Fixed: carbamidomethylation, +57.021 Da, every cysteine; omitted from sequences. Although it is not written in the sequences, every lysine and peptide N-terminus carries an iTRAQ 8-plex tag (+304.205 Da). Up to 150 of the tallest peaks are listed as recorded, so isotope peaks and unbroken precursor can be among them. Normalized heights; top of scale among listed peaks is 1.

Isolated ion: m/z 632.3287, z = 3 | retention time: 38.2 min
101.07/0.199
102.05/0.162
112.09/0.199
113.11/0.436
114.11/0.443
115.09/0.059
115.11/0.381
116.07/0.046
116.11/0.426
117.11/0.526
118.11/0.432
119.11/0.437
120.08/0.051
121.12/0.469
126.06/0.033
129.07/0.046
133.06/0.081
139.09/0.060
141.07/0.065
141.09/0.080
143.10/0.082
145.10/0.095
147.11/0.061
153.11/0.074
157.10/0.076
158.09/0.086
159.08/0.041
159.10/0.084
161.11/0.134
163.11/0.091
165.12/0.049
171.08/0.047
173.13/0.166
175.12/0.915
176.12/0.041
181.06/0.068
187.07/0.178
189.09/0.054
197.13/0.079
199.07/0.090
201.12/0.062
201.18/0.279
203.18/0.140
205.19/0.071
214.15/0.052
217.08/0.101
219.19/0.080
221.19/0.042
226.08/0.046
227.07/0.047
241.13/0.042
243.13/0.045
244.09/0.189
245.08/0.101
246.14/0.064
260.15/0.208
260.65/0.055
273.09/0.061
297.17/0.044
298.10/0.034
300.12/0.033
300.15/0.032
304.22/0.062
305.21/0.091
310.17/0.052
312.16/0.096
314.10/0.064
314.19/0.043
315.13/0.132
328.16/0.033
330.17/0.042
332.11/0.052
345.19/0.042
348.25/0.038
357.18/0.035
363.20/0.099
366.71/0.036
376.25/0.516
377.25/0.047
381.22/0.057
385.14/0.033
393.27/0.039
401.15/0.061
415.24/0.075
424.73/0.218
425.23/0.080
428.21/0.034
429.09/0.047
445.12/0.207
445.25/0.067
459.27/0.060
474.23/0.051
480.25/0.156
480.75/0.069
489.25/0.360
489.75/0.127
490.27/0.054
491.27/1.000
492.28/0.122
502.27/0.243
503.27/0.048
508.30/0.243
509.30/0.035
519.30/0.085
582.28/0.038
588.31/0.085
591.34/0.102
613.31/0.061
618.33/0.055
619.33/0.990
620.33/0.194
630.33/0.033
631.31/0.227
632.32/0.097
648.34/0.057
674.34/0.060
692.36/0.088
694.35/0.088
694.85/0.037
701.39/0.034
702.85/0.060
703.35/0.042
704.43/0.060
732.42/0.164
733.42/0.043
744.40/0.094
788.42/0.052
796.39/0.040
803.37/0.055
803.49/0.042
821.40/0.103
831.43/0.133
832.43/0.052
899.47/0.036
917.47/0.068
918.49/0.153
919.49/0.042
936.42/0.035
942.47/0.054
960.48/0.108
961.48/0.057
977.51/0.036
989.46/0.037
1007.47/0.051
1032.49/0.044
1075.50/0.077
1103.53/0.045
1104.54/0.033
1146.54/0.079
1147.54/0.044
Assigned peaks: y1 at 175.12, y4 at 519.30, y4(2+) at 260.15, y5 at 648.34, y6(2+) at 381.22, y7(2+) at 424.73, y8 at 977.51, y8(2+) at 489.25, y10(2+) at 582.28, y12(2+) at 702.85, b1 at 376.25, b2 at 491.27, b3 at 619.33, b4 at 732.42, b6 at 918.49, y1-17 at 158.09, y2-17 at 314.19, y3-17 at 415.24, y4-17 at 502.27, y5-18 at 630.33, y6-17 at 744.40, y7-17 at 831.43, y8-17 at 960.48, y8-18(2+) at 480.25, y9-17 at 1075.50, y10-17 at 1146.54, y12-17(2+) at 694.35, a1 at 348.25, a3 at 591.34, a4 at 704.43, int(AD-28) at 159.08, int(ST-18) at 171.08, int(SL-28) at 173.13, int(AD) at 187.07, int(ST) at 189.09, int(ES-18) at 199.07, int(SL) at 201.12, int(ES) at 217.08, int(DE-18) at 227.07, int(LE) at 243.13, int(DQ) at 244.09, int(DE) at 245.08, int(LAD) at 300.15, int(ESL-18) at 312.16, int(DES-18) at 314.10, int(ESL) at 330.17, int(DES) at 332.11, int(STR) at 345.19, int(DQL) at 357.18, int(DQLA) at 428.21, int(ESTR) at 474.23, immonium Q at 101.07, immonium E at 102.05, immonium R-17 at 112.09, intact tag at 305.21, reporter ion at 113.11, reporter ion at 114.11, reporter ion at 115.11, reporter ion at 116.11, reporter ion at 117.11, reporter ion at 118.11, reporter ion at 119.11, reporter ion at 121.12, y1 iso1 at 176.12, y4(2+) iso1 at 260.65, b1 iso1 at 377.25, y7(2+) iso1 at 425.23, y8-18(2+) iso1 at 480.75, y8(2+) iso1 at 489.75, b2 iso1 at 492.28, y4-17 iso1 at 503.27, b3 iso1 at 620.33, y12-17(2+) iso1 at 694.85, y12(2+) iso1 at 703.35, b4 iso1 at 733.42, y7-17 iso1 at 832.43, b6 iso1 at 919.49, y8-17 iso1 at 961.48, y10-17 iso1 at 1147.54
Peptide call: ADQLADESLESTRR - 0.99
Mods: only the fixed ones
Calculated monoisotopic mass: 1893.9699 Da
Error: -3.0 ppm
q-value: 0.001
Neutral mass: 1893.964 Da
Stretches of unproven order: A5-D6, S11-R13

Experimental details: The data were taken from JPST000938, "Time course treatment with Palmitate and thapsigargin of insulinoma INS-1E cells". Sampled organism(s): Rattus rattus. Enzymatic digestion was performed using trypsin. Peptides were fragmented with HCD and the spectra were recorded on LTQ Orbitrap Velos.